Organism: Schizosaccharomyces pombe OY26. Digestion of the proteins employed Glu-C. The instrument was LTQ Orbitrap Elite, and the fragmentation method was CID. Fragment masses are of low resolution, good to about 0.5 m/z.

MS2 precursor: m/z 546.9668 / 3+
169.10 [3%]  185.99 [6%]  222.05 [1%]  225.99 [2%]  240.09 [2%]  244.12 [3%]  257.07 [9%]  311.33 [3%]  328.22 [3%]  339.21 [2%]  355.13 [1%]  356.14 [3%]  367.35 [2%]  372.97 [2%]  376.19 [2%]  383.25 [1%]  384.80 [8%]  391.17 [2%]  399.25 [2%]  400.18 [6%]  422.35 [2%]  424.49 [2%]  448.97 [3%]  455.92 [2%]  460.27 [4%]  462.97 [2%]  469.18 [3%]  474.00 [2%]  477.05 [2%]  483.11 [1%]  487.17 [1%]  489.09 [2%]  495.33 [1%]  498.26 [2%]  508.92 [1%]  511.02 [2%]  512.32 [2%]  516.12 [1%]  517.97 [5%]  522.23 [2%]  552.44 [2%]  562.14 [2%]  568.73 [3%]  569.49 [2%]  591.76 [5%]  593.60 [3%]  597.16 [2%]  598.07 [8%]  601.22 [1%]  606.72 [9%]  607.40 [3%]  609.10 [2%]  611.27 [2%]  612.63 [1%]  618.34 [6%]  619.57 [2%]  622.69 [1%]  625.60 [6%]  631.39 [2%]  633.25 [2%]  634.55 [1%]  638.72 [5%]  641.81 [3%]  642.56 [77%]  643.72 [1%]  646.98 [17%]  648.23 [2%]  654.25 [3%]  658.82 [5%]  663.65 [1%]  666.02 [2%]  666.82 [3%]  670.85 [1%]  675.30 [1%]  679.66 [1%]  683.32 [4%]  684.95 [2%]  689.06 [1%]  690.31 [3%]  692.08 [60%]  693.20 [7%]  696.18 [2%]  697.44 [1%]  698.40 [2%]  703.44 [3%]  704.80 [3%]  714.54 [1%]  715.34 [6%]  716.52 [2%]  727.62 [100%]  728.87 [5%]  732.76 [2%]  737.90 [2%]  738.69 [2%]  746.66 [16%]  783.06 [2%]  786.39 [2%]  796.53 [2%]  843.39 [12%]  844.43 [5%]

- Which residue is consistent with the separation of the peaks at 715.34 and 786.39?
  Between the peaks lies a gap of 71.05, matching alanine (A), for which the residue mass is 71.04.

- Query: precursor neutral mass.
  1637.879 Da, obtained as 3 × (m/z − 1.00728).

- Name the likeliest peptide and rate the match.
  GQAVAQKIGAYKYLE, confident

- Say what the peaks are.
  715.34 -> y5 | 786.39 -> y6 | 843.39 -> y7 | 606.72 -> y10^2+ | 642.56 -> y11^2+ | 692.08 -> y12^2+ | 727.62 -> y13^2+ | 185.99 -> b2 | 257.07 -> b3 | 356.14 -> b4 | 683.32 -> b7 | 746.66 -> b14^2+ | 384.80 -> y6-H2O^2+ | 240.09 -> b3-NH3 | 716.52 -> y5 isotope | 844.43 -> y7 isotope

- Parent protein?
  GTP-binding protein rho1 (rho1, Q09914), residues 145 to 159.